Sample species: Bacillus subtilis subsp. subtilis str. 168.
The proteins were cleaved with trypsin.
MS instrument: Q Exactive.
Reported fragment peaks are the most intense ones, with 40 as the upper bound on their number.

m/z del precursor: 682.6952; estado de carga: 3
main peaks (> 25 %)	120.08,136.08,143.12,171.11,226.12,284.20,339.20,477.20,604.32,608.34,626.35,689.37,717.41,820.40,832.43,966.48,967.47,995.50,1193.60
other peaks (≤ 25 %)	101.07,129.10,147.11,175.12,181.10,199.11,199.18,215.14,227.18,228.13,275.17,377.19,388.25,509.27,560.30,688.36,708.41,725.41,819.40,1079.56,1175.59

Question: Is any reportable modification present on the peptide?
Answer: None to report.

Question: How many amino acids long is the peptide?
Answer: The peptide is 19 residues long.

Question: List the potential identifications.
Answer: PQLSTVVQPTYDIGAVAMR
Estimated probability: 99%

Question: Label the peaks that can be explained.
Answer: 101.07 imm. Q, 136.08 imm. Y, 143.12 internal-IG-CO, 171.11 internal-IG, 175.12 y1, 181.10 internal-PT-H2O, 199.11 internal-PT, 226.12 b2, 228.13 internal-VQ, 339.20 b3, 377.19 y3, 477.20 internal-PTYD, 509.27 b5-H2O, 604.32 y6, 608.34 b6-H2O, 626.35 b6, 717.41 y7, 725.41 b7, 832.43 y8, 966.48 y18-NH3(2+), 995.50 y9, 1175.59 y11-H2O, 1193.60 y11